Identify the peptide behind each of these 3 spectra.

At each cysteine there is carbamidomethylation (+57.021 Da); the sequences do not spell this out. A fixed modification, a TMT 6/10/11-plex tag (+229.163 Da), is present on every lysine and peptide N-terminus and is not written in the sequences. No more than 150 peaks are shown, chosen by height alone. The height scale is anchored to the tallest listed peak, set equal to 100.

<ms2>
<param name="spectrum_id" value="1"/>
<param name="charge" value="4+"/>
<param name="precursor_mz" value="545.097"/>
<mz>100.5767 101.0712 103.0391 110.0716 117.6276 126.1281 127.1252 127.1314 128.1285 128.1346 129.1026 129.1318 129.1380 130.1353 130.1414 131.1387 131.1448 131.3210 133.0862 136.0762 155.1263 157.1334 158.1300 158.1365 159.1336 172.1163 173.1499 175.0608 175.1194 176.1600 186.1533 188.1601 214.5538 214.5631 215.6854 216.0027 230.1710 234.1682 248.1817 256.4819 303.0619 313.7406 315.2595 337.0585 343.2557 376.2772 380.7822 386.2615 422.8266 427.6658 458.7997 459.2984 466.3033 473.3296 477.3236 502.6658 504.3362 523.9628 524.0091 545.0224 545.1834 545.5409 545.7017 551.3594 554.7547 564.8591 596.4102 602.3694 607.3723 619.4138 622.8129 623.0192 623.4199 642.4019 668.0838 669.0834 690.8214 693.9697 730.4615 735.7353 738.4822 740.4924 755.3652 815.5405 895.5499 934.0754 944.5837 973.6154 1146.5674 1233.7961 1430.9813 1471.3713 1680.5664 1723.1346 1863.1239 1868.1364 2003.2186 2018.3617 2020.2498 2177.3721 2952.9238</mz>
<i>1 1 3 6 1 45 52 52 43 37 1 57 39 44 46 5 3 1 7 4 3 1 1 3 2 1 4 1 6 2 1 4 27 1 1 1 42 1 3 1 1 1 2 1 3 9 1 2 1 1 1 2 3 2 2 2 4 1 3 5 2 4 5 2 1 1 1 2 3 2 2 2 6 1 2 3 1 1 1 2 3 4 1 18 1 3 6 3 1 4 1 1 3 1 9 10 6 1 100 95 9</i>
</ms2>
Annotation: 101.0712 -> Q immonium, 126.1281 -> tag reporter, 127.1252 -> tag reporter, 127.1314 -> tag reporter, 128.1285 -> tag reporter, 128.1346 -> tag reporter, 129.1318 -> tag reporter, 129.1380 -> tag reporter, 130.1353 -> tag reporter, 130.1414 -> tag reporter, 131.1387 -> tag reporter, 131.1448 -> tag reporter, 230.1710 -> whole tag, 315.2595 -> a1, 343.2557 -> b1, 376.2772 -> y1, 504.3362 -> y2, 564.8591 -> b6²⁺, 815.5405 -> b3, 944.5837 -> b4, 1233.7961 -> y7, 2177.3721 -> p
Best match: LKDELASTKQK (confidence 0.90)
Elemental formula: C86[13C]16H177N19[15N]4O27
Calculated monoisotopic mass: 2176.3602 Da
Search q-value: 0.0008
Precursor neutral mass: 2176.359 Da
Residues whose order the peaks leave open: K2-D3, L5-A6, S7-K9

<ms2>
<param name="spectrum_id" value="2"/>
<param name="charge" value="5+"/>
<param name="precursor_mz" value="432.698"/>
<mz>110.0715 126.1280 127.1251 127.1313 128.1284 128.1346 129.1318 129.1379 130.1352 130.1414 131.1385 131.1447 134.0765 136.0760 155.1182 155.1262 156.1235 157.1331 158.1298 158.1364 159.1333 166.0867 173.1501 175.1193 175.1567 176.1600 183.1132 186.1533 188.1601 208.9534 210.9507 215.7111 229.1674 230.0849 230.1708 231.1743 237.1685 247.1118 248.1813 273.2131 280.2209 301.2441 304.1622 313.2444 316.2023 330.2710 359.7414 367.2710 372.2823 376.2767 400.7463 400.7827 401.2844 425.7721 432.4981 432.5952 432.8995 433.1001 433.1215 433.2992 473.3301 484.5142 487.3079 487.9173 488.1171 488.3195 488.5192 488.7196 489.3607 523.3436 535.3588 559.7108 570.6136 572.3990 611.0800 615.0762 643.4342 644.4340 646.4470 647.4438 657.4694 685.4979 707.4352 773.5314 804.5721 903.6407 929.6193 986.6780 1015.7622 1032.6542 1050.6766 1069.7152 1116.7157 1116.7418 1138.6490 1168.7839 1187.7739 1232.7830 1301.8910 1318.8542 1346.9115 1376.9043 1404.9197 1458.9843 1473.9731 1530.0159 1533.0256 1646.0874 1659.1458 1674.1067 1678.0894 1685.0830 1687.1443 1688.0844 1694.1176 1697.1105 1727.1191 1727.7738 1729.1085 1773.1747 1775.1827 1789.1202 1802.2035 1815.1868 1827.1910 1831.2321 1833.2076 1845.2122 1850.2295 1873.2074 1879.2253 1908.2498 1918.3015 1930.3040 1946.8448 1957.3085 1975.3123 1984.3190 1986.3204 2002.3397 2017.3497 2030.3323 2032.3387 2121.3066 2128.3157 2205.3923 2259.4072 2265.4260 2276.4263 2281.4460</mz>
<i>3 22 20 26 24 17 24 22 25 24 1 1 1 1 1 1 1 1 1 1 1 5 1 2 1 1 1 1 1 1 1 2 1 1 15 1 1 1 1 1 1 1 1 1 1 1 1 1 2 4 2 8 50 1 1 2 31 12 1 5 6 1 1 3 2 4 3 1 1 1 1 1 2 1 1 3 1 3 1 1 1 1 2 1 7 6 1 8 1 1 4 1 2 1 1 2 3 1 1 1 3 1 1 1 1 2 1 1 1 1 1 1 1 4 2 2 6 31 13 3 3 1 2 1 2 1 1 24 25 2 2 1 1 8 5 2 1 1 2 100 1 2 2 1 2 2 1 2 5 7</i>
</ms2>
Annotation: 126.1280 -> tag reporter, 127.1251 -> tag reporter, 127.1313 -> tag reporter, 128.1284 -> tag reporter, 128.1346 -> tag reporter, 129.1318 -> tag reporter, 129.1379 -> tag reporter, 130.1352 -> tag reporter, 130.1414 -> tag reporter, 131.1385 -> tag reporter, 131.1447 -> tag reporter, 230.1708 -> whole tag, 231.1743 -> whole tag 13C, 237.1685 -> y2²⁺, 301.2441 -> a1, 376.2767 -> y1, 473.3301 -> y2, 523.3436 -> y6²⁺, 611.0800 -> y9³⁺, 1015.7622 -> a3, 1116.7157 -> y7, 1473.9731 -> y8, 1659.1458 -> a8, 1687.1443 -> b8, 1831.2321 -> y9
Best match: VKKAGGTKPK (confidence 0.90)
Elemental formula: C85[13C]20H184N19[15N]5O22
Calculated monoisotopic mass: 2158.4540 Da
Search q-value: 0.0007
Precursor neutral mass: 2158.454 Da
Residues whose order the peaks leave open: G5-K8

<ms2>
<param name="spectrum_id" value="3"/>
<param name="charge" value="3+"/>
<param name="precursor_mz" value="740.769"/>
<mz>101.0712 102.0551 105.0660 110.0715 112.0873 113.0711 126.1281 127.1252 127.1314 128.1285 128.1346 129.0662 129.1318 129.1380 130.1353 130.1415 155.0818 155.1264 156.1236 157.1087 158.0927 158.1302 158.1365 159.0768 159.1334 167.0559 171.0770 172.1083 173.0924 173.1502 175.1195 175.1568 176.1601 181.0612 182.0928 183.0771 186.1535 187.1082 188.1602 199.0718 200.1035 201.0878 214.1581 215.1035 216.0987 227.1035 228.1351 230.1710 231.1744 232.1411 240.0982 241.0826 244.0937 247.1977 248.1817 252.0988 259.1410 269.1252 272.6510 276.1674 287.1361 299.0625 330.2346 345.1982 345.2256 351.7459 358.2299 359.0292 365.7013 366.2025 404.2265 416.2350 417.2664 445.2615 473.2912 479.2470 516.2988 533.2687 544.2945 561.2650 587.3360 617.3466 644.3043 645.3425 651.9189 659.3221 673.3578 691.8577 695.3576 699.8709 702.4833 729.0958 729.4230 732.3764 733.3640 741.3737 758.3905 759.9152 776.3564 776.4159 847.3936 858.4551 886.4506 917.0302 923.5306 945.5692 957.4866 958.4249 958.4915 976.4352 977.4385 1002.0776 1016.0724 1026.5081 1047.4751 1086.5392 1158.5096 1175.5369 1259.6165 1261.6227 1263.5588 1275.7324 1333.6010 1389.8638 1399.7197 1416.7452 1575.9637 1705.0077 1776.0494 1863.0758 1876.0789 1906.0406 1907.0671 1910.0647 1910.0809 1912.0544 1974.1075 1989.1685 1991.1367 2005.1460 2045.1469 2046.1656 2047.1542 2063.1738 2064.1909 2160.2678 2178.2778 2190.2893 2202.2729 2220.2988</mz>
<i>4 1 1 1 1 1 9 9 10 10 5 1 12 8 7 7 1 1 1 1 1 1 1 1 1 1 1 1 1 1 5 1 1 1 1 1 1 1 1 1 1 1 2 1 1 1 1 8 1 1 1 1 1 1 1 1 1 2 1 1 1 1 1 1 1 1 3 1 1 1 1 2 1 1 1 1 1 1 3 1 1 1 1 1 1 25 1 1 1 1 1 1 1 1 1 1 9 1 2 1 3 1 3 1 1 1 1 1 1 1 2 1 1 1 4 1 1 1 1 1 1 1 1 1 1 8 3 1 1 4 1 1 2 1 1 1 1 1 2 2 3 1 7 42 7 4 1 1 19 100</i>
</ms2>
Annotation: 101.0712 -> Q immonium, 102.0551 -> E immonium, 112.0873 -> R-NH3 immonium, 126.1281 -> tag reporter, 127.1252 -> tag reporter, 127.1314 -> tag reporter, 128.1285 -> tag reporter, 128.1346 -> tag reporter, 129.1318 -> tag reporter, 129.1380 -> tag reporter, 130.1353 -> tag reporter, 130.1415 -> tag reporter, 157.1087 -> y1-H2O, 158.0927 -> y1-NH3, 175.1195 -> y1, 230.1710 -> whole tag, 231.1744 -> whole tag 13C, 232.1411 -> y2, 330.2346 -> a1, 345.2256 -> y3, 351.7459 -> y4²⁺, 358.2299 -> b1, 417.2664 -> a2, 445.2615 -> b2, 473.2912 -> y7²⁺, 516.2988 -> b3, 617.3466 -> a4, 645.3425 -> b4, 651.9189 -> y8²⁺, 702.4833 -> y4, 732.3764 -> b5, 759.9152 -> b11²⁺, 923.5306 -> y14-NH3²⁺, 945.5692 -> y7, 1275.7324 -> b8, 1389.8638 -> y9, 1575.9637 -> y11, 1705.0077 -> y12, 1776.0494 -> y13, 1863.0758 -> y14, 1876.0789 -> b12, 1989.1685 -> b13, 2220.2988 -> p
Best match: QSAESVSKGGEKLGR (confidence 0.90)
Elemental formula: C86[13C]12H169N24[15N]3O30
Calculated monoisotopic mass: 2219.2842 Da
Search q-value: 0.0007
Precursor neutral mass: 2219.285 Da
Residues whose order the peaks leave open: G9-E11

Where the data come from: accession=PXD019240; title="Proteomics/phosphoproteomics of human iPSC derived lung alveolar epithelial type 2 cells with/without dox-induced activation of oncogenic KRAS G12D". The sample material stems from Homo sapiens. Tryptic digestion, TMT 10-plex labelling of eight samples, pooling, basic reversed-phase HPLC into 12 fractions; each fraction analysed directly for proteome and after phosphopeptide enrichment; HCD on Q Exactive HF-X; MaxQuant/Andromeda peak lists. Enzymatic digestion was performed using trypsin. Instrument: Q Exactive HF-X. These are deconvoluted peaks, so an ion of higher charge, the precursor included, can appear at its 1+ m/z.